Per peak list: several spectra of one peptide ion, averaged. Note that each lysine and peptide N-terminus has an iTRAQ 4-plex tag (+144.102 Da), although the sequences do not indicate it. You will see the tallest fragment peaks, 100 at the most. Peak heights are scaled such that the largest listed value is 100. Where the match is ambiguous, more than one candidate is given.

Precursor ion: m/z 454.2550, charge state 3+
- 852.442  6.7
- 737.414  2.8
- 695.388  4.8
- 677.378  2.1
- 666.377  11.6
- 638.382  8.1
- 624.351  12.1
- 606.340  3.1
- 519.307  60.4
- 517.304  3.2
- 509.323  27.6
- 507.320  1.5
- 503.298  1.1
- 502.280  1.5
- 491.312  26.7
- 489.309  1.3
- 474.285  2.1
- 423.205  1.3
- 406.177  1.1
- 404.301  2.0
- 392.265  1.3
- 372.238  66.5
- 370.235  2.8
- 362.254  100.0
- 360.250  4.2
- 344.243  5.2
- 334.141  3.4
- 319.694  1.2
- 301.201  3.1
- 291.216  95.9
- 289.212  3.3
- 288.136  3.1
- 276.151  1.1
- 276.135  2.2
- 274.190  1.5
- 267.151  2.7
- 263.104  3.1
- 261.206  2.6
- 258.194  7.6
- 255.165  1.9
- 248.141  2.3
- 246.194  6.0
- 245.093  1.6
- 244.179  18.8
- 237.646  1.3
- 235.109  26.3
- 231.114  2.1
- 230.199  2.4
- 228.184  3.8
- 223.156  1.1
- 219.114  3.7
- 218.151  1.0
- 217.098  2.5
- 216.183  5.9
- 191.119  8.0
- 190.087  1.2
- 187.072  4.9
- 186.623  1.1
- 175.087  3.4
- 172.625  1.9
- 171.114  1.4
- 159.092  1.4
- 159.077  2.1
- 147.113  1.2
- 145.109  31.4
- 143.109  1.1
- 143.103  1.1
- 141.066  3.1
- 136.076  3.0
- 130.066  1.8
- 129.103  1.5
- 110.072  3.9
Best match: VQFFADFAK 0.99
Calculated monoisotopic mass: 1359.7431 Da
Share of listed intensity explained: 85%
Cleavages seen: 8 of 8
Peak annotations: 145.11 is intact tag; 159.08 is int(AD-CO); 187.07 is int(AD); 191.12 is int(FA-CO); 216.18 is a1; 219.11 is int(FA); 235.11 is int(DF-CO); 244.18 is b1; 248.14 is int(QF-CO); 255.17 is y3 2+; 263.10 is int(DF); 274.19 is y1-NH3; 276.14 is int(QF); 291.22 is y1; 334.14 is int(FAD); 344.24 is a2; 362.25 is y2; 372.24 is b2; 423.21 is int(QFF); 491.31 is a3; 502.28 is b3-NH3; 509.32 is y3; 519.31 is b3; 606.34 is y4-H2O; 624.35 is y4; 638.38 is a4; 666.38 is b4; 677.38 is y5-H2O; 695.39 is y5; 737.41 is b5; 852.44 is b6

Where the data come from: Sample organism: Plasmodium falciparum. Fragmentation mode: HCD.